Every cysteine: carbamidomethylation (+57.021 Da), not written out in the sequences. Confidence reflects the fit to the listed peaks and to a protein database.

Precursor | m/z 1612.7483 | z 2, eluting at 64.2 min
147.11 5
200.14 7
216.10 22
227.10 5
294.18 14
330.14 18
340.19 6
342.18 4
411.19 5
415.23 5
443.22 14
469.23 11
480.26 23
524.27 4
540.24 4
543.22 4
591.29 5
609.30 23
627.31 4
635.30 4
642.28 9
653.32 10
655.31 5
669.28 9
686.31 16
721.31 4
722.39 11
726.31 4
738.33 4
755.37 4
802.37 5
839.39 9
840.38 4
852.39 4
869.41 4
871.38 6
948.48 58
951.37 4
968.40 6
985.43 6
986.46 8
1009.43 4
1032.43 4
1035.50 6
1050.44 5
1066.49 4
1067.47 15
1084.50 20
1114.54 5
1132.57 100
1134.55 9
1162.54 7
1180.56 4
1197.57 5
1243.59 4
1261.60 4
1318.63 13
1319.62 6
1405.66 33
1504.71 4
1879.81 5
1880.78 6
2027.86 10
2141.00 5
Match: SQNINEGQNVLFSCEVSGEPSPEIEWFK (confidence 0.99)
Mods: only the fixed ones
Formula: C141H210N36O49S
Monoisotopic mass: 3223.4768 Da
Error: +1.6 ppm
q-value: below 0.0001
From protein: Titin (Ttn, A2ASS6)
Residues: 34931-34958
Residues whose order the peaks leave open: S1-Q2, N5-E6, G7-Q8, F12-E15, P22-E23
Fragment assignments:
147.11 y1
216.10 b2
227.10 internal EP
294.18 y2
330.14 b3
340.19 internal PEI
342.18 internal NIN
411.19 internal EPSP
415.23 a4
443.22 b4
469.23 internal PEIE
480.26 y3
524.27 internal PSPEI
540.24 b5-NH3
591.29 y4-H2O
609.30 y4
655.31 internal PEIEW
669.28 b6-NH3
686.31 b6
722.39 y5
726.31 b7-NH3
802.37 internal PEIEWF
871.38 b8
948.48 y7
968.40 b9-NH3
985.43 b9
1035.50 y8
1066.49 b10-H2O
1067.47 b10-NH3
1084.50 b10
1114.54 y9-H2O
1132.57 y9
1180.56 b11-NH3
1197.57 b11
1243.59 y10-H2O
1261.60 y10
1318.63 y11
1405.66 y12
1504.71 y13
2141.00 y18

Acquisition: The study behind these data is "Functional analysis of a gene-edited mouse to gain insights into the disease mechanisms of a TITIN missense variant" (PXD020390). The sample material stems from Mus musculus. The sample: material: heart. Proteins were subjected to digestion with trypsin. The measurements were made on Q Exactive.